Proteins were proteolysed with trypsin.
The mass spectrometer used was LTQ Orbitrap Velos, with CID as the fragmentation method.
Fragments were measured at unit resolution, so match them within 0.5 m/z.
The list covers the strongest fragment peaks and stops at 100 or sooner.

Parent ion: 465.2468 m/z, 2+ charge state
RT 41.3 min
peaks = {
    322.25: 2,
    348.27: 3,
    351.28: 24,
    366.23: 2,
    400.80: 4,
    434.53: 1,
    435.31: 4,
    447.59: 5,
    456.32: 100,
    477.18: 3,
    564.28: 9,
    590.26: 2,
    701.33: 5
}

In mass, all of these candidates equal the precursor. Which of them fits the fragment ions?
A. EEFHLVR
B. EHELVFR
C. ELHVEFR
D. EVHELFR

D.

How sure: 99%
Labelled peaks: 322.25 = y2; 435.31 = y3; 564.28 = y4; 701.33 = y5; 351.28 = y5^2+; 400.80 = y6^2+; 366.23 = b3; 348.27 = b3-H2O; 477.18 = b4-H2O; 590.26 = b5-H2O; 456.32 = prec-H2O^2+